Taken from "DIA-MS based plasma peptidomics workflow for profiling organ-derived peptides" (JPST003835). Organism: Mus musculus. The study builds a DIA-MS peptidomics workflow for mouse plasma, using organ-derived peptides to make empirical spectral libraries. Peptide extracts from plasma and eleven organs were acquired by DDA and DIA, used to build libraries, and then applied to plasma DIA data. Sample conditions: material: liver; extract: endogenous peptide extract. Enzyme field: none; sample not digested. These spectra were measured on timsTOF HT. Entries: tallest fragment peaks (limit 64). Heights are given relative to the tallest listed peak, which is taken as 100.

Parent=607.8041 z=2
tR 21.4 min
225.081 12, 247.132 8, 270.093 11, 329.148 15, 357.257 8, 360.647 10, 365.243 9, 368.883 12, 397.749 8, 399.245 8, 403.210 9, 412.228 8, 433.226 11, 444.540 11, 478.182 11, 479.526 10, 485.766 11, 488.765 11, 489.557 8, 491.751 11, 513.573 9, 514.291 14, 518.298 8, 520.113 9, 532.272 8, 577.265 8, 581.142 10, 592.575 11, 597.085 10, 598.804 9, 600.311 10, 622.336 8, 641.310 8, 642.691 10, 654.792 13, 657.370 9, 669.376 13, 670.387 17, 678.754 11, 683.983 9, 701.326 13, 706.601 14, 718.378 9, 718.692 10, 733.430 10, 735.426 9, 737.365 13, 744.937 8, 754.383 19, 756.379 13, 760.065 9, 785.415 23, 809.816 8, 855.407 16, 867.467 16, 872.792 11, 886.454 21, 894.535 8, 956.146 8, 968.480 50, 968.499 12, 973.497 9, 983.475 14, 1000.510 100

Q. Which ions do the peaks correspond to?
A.
y9	1000.510
b9	968.480
y7	785.415
y8	886.454
y6	670.387
b8	855.407
b3	329.148
y5	514.291
y9-NH3	983.475
b6	701.326
y9-H2O²⁺	491.751
p-H2O²⁺	598.804
y2	247.132
b10-H2O²⁺	532.272

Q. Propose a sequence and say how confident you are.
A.
#1 DVNTDRPGLLD (confidence 99%)

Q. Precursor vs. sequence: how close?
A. The calculated m/z comes out at 607.8042, for an error of -0.2 ppm.

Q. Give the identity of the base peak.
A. The ion y9 gives the peak at m/z 1000.510; it corresponds to the last 9 residues (NTDRPGLLD), charge 1+.